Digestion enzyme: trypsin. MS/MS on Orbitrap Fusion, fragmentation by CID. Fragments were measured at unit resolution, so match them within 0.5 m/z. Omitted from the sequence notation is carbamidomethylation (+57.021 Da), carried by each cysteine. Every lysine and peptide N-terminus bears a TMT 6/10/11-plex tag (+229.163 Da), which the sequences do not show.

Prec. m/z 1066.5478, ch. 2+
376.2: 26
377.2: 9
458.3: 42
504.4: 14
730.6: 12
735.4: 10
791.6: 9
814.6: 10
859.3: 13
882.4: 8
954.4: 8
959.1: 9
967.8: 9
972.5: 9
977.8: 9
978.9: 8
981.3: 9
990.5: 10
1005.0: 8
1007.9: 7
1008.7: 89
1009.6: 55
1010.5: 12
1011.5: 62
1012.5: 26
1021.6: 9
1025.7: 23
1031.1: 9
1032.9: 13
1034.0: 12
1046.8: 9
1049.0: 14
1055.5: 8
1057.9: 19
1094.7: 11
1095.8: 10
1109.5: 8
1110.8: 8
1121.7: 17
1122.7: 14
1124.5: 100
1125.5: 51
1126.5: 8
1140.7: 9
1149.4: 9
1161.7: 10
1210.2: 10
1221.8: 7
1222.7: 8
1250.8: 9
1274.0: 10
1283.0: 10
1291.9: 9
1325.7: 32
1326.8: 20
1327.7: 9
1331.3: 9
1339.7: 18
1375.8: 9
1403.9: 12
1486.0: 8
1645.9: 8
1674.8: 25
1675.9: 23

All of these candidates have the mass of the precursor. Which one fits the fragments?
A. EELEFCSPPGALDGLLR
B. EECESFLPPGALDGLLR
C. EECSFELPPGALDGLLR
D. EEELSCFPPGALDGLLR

Pick C, EECSFELPPGALDGLLR. Matched b and y fragment ions: 10 for A, 10 for B, 13 for C and 10 for D.

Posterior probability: 99%
What each peak is:
| m/z | ion |
|---|---|
| 458.3 | y4 |
| 735.4 | b4 |
| 814.6 | y8 |
| 882.4 | b5 |
| 1008.7 | y10 |
| 1009.6 | y10 M+1 |
| 1011.5 | b6 |
| 1012.5 | b6 M+1 |
| 1121.7 | y11 |
| 1122.7 | y11 M+1 |
| 1124.5 | b7 |
| 1125.5 | b7 M+1 |
| 1221.8 | b8 |
| 1250.8 | y12 |
| 1375.8 | b10 |
| 1674.8 | b13 |
| 1675.9 | b13 M+1 |